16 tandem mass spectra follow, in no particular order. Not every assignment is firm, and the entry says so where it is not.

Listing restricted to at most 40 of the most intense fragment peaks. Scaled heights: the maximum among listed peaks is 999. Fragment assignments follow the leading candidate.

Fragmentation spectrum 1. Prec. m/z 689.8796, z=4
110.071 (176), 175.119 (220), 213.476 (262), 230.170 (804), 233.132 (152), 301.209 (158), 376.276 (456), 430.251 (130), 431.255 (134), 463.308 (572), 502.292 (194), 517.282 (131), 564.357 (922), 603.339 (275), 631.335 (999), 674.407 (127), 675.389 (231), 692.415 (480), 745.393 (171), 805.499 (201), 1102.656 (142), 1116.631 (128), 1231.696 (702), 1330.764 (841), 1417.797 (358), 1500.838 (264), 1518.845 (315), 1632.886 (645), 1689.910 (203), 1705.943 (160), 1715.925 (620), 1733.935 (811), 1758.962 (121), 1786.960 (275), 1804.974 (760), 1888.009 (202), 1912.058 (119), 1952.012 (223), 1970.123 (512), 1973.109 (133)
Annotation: -
Rank 1: unassigned

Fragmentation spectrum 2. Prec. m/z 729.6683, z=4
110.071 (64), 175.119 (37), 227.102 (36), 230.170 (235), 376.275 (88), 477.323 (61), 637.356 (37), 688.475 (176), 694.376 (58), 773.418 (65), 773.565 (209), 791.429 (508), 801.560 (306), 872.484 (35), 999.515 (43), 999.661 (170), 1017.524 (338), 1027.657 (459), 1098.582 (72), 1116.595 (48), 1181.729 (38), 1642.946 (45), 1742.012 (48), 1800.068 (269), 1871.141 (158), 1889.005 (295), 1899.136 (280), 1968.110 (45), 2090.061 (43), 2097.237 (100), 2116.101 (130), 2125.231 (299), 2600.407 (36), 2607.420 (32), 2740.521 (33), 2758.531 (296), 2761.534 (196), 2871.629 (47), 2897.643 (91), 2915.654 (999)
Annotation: -
Rank 1: unidentified

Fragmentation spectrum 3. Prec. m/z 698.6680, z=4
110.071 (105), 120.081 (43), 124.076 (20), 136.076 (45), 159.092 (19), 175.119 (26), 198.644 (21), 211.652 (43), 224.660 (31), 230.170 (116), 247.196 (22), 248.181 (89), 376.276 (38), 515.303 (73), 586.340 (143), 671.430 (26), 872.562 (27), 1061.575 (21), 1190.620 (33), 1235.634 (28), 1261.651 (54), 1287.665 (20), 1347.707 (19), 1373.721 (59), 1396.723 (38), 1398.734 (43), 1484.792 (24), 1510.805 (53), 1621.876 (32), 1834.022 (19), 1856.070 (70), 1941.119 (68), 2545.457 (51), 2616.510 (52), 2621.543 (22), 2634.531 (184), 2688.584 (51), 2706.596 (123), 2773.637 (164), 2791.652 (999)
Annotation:
mz,ion
376.276,y(1)+
515.303,b(2)+
586.340,b(3)+
2791.652,parent+
120.081,imm(F)
230.170,intact tag
Rank 1: [TMT6plex]-K[Acetyl]DAK[TMT6plex]NNEVSFSQIK[TMT6plex]PK[TMT6plex]
P(correct): 45%
Not ruled out: something unlisted (prob. 55%)

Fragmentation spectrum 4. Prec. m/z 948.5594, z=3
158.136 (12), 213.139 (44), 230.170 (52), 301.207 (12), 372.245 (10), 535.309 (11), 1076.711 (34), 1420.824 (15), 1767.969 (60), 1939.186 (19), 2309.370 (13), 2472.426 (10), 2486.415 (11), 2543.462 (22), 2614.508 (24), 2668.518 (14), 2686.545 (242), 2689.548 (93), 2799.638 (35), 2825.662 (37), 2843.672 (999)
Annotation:
mz,ion
2309.370,y(17)+
535.309,b(3)+
1939.186,b(14)+
2843.672,parent+
230.170,intact tag
Rank 1: [TMT6plex]-SFALQLSLK[TMT6plex]QLPPGMSVDPK[TMT6plex]
P(correct): 45%
Not ruled out: [TMT6plex]-AALRVLSALALEHARDVVC[Carbamidomethyl]ALLPR (prob. 20%); something unlisted (prob. 35%)
The evidence is split between these peptides.

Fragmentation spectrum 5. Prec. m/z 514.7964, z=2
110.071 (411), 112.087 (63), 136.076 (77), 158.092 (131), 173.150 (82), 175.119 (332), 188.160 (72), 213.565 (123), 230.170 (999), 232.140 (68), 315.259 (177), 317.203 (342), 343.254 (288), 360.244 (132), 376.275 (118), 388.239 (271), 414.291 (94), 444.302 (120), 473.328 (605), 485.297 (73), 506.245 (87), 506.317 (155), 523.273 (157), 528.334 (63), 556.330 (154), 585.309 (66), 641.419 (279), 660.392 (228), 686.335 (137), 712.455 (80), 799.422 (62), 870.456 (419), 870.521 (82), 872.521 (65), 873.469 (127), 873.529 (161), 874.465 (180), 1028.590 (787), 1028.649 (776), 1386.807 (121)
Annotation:
mz,ion
175.119,y(1)+
232.140,y(2)+
523.273,y(5)+
686.335,y(6)+
343.254,b(1)+
506.317,b(2)+
660.392,b(4)+
158.092,y(1)-NH3+
506.245,y(5)-NH3+
315.259,a(1)+
1028.590,parent+
110.071,imm(H)
112.087,imm(R-NH3)
136.076,imm(Y)
230.170,intact tag
Rank 1: [TMT6plex]-IYPGHGR
P(correct): 85%
Not ruled out: something unlisted (prob. 15%)
Precursor error: +1.6 ppm | Residues whose order the peaks leave open: P3-G4

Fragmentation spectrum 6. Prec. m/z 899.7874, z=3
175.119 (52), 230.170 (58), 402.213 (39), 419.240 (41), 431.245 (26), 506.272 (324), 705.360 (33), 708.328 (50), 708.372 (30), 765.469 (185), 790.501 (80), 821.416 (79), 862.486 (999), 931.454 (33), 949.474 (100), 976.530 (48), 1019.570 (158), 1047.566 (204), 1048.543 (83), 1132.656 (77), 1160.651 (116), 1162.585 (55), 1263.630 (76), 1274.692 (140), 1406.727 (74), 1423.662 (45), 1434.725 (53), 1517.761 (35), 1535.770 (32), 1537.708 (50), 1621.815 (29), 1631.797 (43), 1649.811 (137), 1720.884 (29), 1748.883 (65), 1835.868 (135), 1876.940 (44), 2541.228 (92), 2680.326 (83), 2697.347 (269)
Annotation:
mz,ion
175.119,y(1)+
419.240,y(3)+
506.272,y(4)+
708.328,y(6)+
821.416,y(7)+
949.474,y(8)+
1048.543,y(9)+
1162.585,y(10)+
1263.630,y(11)+
1423.662,y(12)+
1537.708,y(13)+
1835.868,y(17)+
402.213,y(3)-NH3+
708.372,b(9)-H2O++
1517.761,b(10)-NH3+
1631.797,b(11)-NH3+
230.170,intact tag
Rank 1: [TMT6plex]-K[TMT6plex]C[Carbamidomethyl]NGGAINC[Carbamidomethyl]TNVQISDSPFR picked at isotope +1
P(correct): 90%
Not ruled out: nothing close
Residues whose order the peaks leave open: K1-N3, G4-I7, S15-D16, P18-F19

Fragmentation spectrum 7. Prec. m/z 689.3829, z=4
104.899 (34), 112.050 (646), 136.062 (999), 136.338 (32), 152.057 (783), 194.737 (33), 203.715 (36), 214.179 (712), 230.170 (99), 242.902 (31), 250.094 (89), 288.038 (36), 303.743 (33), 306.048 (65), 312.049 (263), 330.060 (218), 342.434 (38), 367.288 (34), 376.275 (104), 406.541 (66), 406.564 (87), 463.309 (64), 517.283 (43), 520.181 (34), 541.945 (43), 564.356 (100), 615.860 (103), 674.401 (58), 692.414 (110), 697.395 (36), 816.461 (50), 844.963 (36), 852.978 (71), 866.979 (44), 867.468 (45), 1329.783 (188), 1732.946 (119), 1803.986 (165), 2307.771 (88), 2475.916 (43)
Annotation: -
Rank 1: unassigned

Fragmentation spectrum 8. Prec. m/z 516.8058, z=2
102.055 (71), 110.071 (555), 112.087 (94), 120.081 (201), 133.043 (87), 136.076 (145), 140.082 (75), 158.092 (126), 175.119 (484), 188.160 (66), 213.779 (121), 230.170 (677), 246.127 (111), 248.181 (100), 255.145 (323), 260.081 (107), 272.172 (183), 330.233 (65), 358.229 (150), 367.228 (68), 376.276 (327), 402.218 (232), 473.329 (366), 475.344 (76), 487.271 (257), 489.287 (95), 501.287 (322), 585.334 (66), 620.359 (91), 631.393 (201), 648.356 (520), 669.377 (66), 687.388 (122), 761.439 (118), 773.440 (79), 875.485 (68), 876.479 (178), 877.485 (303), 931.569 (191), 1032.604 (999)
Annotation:
mz,ion
175.119,y(1)+
272.172,y(2)+
631.393,y(5)+
402.218,b(2)+
501.287,b(3)+
648.356,b(4)+
761.439,b(5)+
158.092,y(1)-NH3+
255.145,y(2)-NH3+
620.359,a(4)+
1032.604,parent+
112.087,imm(R-NH3)
120.081,imm(F)
230.170,intact tag
Rank 1: [TMT6plex]-GDVFIPR
P(correct): 70%
Not ruled out: something unlisted (prob. 30%)

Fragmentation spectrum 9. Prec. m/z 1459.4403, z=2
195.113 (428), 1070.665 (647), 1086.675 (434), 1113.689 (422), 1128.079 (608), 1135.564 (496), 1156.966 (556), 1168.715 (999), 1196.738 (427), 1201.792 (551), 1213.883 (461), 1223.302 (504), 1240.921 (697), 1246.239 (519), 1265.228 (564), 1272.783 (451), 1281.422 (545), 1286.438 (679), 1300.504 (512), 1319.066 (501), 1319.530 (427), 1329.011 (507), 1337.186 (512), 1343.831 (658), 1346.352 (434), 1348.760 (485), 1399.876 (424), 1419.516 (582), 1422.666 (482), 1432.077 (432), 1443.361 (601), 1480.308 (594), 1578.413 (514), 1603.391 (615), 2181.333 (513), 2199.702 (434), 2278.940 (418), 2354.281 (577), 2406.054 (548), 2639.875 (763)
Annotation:
mz,ion
1070.665,b(6)+
1223.302,b(16)++
Rank 1: [TMT6plex]-EVK[TMT6plex]GPTPK[Acetyl]VVIVRSK[TMT6plex]PPK[TMT6plex]
P(correct): 60%
Not ruled out: something unlisted (prob. 40%)

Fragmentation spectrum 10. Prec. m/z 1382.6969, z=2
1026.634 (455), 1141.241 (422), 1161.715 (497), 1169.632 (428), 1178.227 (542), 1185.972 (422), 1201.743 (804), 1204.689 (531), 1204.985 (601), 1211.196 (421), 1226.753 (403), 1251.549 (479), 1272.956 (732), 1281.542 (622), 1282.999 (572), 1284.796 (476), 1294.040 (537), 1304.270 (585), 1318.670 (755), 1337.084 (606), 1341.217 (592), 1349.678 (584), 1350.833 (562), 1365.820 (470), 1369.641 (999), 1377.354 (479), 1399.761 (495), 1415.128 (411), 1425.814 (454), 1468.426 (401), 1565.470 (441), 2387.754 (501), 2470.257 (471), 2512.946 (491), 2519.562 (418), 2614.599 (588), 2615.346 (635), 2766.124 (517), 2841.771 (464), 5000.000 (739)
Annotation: -
Rank 1: no confident match

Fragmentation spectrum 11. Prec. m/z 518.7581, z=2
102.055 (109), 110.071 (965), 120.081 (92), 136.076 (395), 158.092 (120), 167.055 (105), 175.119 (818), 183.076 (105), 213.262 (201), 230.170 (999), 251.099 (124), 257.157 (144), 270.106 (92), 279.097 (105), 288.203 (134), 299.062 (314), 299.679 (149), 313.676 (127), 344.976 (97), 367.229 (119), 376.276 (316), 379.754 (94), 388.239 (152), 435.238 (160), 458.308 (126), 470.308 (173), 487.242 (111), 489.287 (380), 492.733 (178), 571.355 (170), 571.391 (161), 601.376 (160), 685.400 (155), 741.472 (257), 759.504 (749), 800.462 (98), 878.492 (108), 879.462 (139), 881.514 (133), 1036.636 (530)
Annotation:
mz,ion
175.119,y(1)+
435.238,y(3)+
158.092,y(1)-NH3+
470.308,y(4)-CH4SO+
571.355,y(5)-CH4SO+
685.400,y(6)-CH4SO+
183.076,b(2)-H2O+
270.106,b(3)-H2O+
Rank 1: [Acetyl]-ASSNTVLM[Oxidation]R
P(correct): 35%
Not ruled out: something unlisted (prob. 65%)

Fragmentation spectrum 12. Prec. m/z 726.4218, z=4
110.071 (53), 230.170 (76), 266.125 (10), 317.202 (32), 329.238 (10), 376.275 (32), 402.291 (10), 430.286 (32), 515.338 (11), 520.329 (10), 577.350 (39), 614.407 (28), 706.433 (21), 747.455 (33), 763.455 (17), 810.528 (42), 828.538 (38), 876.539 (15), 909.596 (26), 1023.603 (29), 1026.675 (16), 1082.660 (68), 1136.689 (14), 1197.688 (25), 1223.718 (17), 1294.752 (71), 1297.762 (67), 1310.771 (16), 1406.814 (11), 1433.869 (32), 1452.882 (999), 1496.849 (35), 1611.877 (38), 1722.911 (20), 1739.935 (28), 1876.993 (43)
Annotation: -
Rank 1: no peptide assigned

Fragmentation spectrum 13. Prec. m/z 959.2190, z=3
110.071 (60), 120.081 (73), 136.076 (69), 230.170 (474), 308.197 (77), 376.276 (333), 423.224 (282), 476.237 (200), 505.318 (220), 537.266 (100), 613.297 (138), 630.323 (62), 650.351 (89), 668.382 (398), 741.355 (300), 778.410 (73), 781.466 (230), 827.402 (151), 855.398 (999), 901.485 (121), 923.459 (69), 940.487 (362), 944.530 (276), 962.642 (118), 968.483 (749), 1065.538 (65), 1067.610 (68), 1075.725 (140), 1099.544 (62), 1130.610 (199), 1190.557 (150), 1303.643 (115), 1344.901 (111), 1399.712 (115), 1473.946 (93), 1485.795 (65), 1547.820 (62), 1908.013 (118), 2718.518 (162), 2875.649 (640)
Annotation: -
Rank 1: no peptide assigned

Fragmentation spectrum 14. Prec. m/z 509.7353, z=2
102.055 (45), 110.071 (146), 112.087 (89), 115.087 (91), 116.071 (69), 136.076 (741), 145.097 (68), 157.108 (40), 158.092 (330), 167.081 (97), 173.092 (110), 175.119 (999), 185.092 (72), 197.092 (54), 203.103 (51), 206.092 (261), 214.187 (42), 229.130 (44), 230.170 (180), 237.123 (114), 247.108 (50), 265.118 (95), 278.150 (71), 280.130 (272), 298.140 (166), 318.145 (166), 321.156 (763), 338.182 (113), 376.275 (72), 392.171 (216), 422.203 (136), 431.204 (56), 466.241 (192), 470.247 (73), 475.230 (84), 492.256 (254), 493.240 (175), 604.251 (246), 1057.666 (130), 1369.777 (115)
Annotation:
mz,ion
175.119,y(1)+
392.171,y(3)+
604.251,y(5)+
157.108,y(1)-H2O+
158.092,y(1)-NH3+
197.092,b(2)-H2O+
298.140,b(3)-H2O+
112.087,imm(R-NH3)
Rank 1: [Acetyl]-ATTVPDGC[Carbamidomethyl]R
P(correct): 55%
Not ruled out: something unlisted (prob. 45%)

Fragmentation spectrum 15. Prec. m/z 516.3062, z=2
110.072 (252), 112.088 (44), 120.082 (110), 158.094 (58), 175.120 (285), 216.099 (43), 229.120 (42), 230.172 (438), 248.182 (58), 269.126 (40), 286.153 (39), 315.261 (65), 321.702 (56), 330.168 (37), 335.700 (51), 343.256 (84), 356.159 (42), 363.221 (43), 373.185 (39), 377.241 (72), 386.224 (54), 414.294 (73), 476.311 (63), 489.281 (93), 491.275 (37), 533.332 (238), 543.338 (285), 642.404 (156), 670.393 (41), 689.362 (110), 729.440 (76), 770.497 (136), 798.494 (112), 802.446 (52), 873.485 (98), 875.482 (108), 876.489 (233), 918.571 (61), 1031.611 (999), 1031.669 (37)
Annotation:
mz,ion
175.120,y(1)+
489.281,y(4)+
689.362,y(6)+
343.256,b(1)+
414.294,b(2)+
543.338,b(3)+
642.404,b(4)+
729.440,b(5)+
158.094,y(1)-NH3+
286.153,y(2)-NH3+
373.185,y(3)-NH3+
315.261,a(1)+
1031.611,parent+
112.088,imm(R-NH3)
230.172,intact tag
Rank 1: [TMT6plex]-LAEVSQR
P(correct): 85%
Not ruled out: something unlisted (prob. 15%)
Precursor error: +0.4 ppm | Residues whose order the peaks leave open: none

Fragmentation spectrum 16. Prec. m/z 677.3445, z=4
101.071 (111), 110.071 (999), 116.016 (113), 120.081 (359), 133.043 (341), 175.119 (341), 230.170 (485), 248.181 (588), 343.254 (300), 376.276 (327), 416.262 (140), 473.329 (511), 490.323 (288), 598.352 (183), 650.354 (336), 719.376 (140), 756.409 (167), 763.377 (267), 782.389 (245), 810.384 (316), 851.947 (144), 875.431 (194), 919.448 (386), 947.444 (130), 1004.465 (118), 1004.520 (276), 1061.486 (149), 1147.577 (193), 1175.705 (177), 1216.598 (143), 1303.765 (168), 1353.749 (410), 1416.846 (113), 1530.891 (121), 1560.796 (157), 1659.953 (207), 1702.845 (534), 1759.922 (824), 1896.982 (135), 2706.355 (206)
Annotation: -
Rank 1: none found

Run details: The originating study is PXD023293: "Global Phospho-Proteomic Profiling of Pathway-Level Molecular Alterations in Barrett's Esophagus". This one is from Homo sapiens. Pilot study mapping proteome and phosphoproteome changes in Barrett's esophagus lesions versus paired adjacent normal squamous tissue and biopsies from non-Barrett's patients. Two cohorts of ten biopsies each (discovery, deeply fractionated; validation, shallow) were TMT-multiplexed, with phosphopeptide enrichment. The enzyme used for digestion was trypsin. The instrument used was Q Exactive HF-X. Charge deconvolution was applied to those fragments whose charge was readable.